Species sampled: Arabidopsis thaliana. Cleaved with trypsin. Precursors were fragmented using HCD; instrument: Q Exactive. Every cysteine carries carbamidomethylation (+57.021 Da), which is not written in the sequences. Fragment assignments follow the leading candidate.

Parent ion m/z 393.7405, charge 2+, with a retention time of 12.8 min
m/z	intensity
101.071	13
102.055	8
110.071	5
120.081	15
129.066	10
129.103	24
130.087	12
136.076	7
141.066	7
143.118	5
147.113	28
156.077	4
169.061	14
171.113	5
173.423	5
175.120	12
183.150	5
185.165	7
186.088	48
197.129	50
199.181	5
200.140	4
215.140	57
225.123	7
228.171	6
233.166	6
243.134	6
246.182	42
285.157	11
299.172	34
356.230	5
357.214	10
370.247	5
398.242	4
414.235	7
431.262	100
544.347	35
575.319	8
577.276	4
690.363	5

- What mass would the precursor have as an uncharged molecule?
  785.466 Da, where the mass equals 2 times (m/z − 1.00728).

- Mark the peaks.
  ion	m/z
y1	147.11
y2	246.18
y4	431.26
y5	544.35
b2	243.13
y1-H2O	129.10
y1-NH3	130.09
y2-H2O	228.17
y3-H2O	356.23
y3-NH3	357.21
y4-NH3	414.24
b2-H2O	225.12
a1	102.06
a2	215.14
internal-IG-CO	143.12
internal-IG	171.11
internal-GQ	186.09
internal-GQV	285.16
internal-IGQ	299.17
internal-IGQV	398.24
immonium Q	101.07

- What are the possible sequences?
  ELIGQVK, probability 90%

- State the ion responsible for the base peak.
  The ion y4 accounts for m/z 431.262: the last 4 residues (GQVK), charge 1+.

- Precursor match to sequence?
  Computed m/z 393.7396, giving +2.2 ppm error.